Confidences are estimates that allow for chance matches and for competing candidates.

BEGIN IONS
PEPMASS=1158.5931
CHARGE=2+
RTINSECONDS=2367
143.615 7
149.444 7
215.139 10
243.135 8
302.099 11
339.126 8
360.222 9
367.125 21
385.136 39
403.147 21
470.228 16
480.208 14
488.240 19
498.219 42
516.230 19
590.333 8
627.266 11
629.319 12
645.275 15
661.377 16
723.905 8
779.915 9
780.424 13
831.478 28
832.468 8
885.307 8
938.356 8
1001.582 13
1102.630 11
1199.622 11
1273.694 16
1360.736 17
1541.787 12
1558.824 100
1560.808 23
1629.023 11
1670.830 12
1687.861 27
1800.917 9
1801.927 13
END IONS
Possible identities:
- EGDTIIEPTSGNTGIGLAMVAAAK | confident
Modified residues: none
Monoisotopic mass: 2315.1679 Da
Precursor mass error: +1.6 ppm
Explained intensity: 68%
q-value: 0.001
Residues the ladder does not order: E1-D3, P8-T9, G11-N12, G14-I15, G16-L17, M19-V20, A21-K24
Identified fragments:
215.139 internal TI
243.135 internal IE
302.099 b(3)+
360.222 y(4)+
385.136 b(4)-H2O+
403.147 b(4)+
498.219 b(5)-H2O+
516.230 b(5)+
590.333 y(6)+
629.319 b(6)+
661.377 y(7)+
779.915 y(17)++
780.424 y(17)++ 13C
831.478 y(9)+
1001.582 y(11)+
1102.630 y(12)+
1273.694 y(14)+
1360.736 y(15)+
1541.787 y(17)-NH3+
1558.824 y(17)+
1670.830 y(18)-NH3+
1687.861 y(18)+

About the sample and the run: The protease used was trypsin. Precursors were fragmented using HCD; instrument: Q Exactive HF.